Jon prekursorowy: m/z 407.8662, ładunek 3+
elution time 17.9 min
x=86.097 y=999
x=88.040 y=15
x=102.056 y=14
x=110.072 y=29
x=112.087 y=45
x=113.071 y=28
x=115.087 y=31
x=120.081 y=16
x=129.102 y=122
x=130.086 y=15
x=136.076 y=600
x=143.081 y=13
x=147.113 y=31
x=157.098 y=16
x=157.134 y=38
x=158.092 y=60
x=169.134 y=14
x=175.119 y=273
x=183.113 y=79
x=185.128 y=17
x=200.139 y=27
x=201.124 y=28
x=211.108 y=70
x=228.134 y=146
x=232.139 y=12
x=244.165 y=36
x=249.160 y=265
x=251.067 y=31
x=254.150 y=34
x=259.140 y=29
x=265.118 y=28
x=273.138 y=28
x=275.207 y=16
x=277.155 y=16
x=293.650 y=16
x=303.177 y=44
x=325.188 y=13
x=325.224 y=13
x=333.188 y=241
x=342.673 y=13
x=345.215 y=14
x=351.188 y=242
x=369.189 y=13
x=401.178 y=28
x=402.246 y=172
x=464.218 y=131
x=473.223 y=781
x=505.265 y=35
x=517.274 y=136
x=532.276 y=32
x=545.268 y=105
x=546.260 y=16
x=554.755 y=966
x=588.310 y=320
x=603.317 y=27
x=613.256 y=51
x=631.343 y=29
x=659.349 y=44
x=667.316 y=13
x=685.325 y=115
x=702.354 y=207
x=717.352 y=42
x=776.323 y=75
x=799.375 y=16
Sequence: LYEDRPDTGR
Match probability: 0.99
Modified residues: none
Chemical formula: C51H80N16O19
Monoisotopic mass: 1220.5786 Da
Mass error: -1.5 ppm
Cleavages seen: 7 of 9
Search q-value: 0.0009
Neutral mass: 1220.577 Da
Stretches of unproven order: E3-D4, P6-D7
Peak labels: 86.10 -> imm(L/I) | 88.04 -> imm(D) | 102.06 -> imm(E) | 112.09 -> imm(R-NH3) | 136.08 -> imm(Y) | 158.09 -> y1-NH3 | 175.12 -> y1 | 232.14 -> y2 | 249.16 -> a2 | 273.14 -> y5^2+ | 277.16 -> b2 | 333.19 -> y3 | 342.67 -> y6-NH3^2+ | 351.19 -> y6^2+ | 369.19 -> internal-DRP | 401.18 -> internal-EDR | 464.22 -> y8-H2O^2+ | 473.22 -> y8^2+ | 545.27 -> y5 | 554.76 -> y9^2+ | 799.38 -> y7-NH3
Probable second peptide in the scan: GVAAGVEGR, charge 2, m/z 408.22; its peaks: 157.10 -> b2 | 228.13 -> b3 | 517.27 -> y5 | 588.31 -> y6 | 659.35 -> y7

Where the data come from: The sample was taken from Methylocystis hydrogenophila. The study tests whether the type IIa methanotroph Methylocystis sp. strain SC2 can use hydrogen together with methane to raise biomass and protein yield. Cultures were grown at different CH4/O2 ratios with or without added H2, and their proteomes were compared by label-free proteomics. Recorded for this sample: strain: SC2; material: cells. Digestion enzyme: trypsin. Acquisition was done on Q Exactive.